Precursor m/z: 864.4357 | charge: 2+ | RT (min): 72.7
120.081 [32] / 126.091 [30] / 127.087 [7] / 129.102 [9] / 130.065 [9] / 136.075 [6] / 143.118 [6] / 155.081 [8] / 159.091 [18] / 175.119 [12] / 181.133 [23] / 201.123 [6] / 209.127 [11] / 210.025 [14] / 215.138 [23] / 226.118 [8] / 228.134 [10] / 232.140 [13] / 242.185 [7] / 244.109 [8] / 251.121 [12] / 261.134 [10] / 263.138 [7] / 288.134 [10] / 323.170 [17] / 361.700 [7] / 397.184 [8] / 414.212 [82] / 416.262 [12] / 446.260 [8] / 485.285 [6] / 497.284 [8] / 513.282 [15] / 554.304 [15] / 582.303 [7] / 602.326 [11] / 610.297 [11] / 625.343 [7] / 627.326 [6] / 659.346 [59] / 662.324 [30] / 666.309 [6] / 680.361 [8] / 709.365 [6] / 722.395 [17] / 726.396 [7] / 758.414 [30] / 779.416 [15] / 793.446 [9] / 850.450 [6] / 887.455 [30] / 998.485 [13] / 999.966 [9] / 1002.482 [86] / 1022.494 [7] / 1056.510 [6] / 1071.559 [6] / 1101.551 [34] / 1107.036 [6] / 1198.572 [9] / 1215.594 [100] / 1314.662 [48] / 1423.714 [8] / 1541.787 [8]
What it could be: {"[Acetyl]-WGKVNVDEVGGEALGR": "90%", "WGK[Acetyl]VNVDEVGGEALGR": "10%"}
Monoisotopic mass: 1726.8638 Da
Precursor error: -4.0 ppm
Share of listed intensity explained: 56%
Bonds covered: 11 of 15
Protein's organism: Homo sapiens
Neutral mass: 1726.857 Da
Residues the ladder does not order: W1-K3, G11-E12, A13-L14
Fragment annotation for the first candidate:
1215.594,y12
1002.482,y10
414.212,b3
659.346,y7
1314.662,y13
1101.551,y11
887.455,y9
758.414,y8
159.091,immonium W
513.282,b4
232.140,y2
416.262,y4
175.119,y1
602.326,y6
610.297,b5-NH3
1198.572,y12-NH3
397.184,b3-NH3
726.396,b6
485.285,a4
709.365,b6-NH3
627.326,b5

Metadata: The sample is from Homo sapiens. The sample: material: lung tissue; clinical group: adjacent non-malignant lung tissue; method: nanoLC-MS/MS, Q Exactive Plus, data-dependent, label-free. For these spectra the fragmentation method was HCD.